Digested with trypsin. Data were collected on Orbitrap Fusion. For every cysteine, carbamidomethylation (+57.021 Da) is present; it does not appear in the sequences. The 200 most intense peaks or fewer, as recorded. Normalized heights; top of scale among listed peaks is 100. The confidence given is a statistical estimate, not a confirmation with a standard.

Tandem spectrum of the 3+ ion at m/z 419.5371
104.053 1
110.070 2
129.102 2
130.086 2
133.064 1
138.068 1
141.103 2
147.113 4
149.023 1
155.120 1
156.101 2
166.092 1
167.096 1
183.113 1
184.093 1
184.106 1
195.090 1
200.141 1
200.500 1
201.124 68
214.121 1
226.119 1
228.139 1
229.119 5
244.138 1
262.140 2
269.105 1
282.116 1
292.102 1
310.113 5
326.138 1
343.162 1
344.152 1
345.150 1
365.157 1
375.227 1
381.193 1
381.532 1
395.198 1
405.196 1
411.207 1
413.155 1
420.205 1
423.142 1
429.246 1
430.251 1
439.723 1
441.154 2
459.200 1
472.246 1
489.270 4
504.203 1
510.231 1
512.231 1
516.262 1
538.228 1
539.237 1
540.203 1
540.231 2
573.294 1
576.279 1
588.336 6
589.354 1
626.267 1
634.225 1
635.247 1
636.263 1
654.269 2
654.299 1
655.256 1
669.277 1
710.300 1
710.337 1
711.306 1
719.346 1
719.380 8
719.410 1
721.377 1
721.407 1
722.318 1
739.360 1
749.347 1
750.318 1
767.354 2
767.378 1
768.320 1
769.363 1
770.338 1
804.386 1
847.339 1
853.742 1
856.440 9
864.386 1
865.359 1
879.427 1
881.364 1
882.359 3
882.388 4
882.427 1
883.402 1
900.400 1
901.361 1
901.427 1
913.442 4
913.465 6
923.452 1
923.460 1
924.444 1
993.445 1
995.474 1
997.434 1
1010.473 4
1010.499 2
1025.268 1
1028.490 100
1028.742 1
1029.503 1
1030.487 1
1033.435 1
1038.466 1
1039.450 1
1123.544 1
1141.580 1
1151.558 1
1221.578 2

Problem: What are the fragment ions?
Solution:
| m/z | ion |
|---|---|
| 147.113 | y1 +K |
| 262.140 | y2 +D |
| 375.227 | y3 +L |
| 489.270 | y4 +N |
| 588.336 | y5 +V |
| 719.380 | y6 +M |
| 856.440 | y7 +H |
| 913.465 | y8 +G |
| 1028.490 | y9 +D |
| 1141.580 | y10 +I |
| 229.119 | b2 +DI |
| 344.152 | b3 +D |
| 538.228 | b5 +GH |
| 669.277 | b6 +M |
| 882.388 | b8 +VN |
| 995.474 | b9 +L |
| 129.102 | y1-H2O |
| 130.086 | y1-NH3 |
| 472.246 | y4-NH3 |
| 1010.473 | y9-H2O |
| 1123.544 | y10-H2O |
| 326.138 | b3-H2O |
| 750.318 | b7-H2O |
| 864.386 | b8-H2O |
| 865.359 | b8-NH3 |
| 201.124 | a2 |
| 510.231 | a5 |
| 167.096 | int(GH-CO) |
| 195.090 | int(GH) |
| 214.121 | int(VN) |
| 343.162 | int(NLD) |
| 104.053 | immonium M |
| 110.070 | immonium H |

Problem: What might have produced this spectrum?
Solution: DIDGHMVNLDK
Est. probability: 0.99

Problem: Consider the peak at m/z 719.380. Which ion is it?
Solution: The signal at m/z 719.380 corresponds to y6, namely the last 6 residues (MVNLDK), charge 1+.

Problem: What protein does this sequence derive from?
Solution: Phospholipid hydroperoxide glutathione peroxidase (GPX4, Q4AEH2, Pongo pygmaeus), residues 48 to 58 (shared; other genes: 2).